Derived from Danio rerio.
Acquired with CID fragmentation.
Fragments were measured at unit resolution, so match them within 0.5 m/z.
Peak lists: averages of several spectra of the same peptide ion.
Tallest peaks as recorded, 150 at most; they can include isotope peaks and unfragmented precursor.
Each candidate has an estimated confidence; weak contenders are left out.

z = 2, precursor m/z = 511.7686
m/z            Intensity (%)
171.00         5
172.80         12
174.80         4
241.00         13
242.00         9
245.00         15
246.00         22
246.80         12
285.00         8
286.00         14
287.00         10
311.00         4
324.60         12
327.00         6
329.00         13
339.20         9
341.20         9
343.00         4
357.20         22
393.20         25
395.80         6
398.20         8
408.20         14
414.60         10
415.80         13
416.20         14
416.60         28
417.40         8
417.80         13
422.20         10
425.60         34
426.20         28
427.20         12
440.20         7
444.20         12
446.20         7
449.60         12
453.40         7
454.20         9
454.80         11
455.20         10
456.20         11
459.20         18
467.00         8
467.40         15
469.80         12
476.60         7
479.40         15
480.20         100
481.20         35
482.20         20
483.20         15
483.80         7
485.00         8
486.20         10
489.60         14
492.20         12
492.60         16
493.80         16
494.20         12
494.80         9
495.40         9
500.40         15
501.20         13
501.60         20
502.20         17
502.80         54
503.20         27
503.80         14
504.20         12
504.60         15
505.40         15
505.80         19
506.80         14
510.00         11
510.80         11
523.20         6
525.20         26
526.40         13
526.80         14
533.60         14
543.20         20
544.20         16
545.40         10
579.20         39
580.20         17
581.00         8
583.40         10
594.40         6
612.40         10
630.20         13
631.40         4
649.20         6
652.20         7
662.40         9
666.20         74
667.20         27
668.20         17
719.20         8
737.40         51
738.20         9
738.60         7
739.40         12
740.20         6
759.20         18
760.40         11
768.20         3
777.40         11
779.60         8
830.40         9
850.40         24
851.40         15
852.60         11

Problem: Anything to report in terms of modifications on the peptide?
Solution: The answer is yes: oxidation on M8.

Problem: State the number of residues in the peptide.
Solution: The peptide has 10 residues.

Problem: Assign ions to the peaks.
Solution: [(246.00, "y2 +AR"), (393.20, "y3 +M[+15.9949]"), (480.20, "y4 +S"), (579.20, "y5 +V"), (666.20, "y6 +S"), (737.40, "y7 +A"), (850.40, "y8 +L"), (425.60, "y8++"), (286.00, "b3 +TAL"), (357.20, "b4 +A"), (444.20, "b5 +S"), (543.20, "b6 +V"), (630.20, "b7 +S"), (777.40, "b8 +M[+15.9949]"), (649.20, "y6-NH3"), (719.20, "y7-H2O"), (339.20, "b4-H2O"), (830.40, "b9-H2O"), (502.80, "precursor-H2O++"), (481.20, "y4 13C"), (580.20, "y5 13C"), (667.20, "y6 13C"), (851.40, "y8 13C")]

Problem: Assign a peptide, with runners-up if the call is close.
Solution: {"TALASVSM[+15.9949]AR": "99%"}

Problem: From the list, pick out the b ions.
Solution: b3, b4, b5, b6, b7 and b8.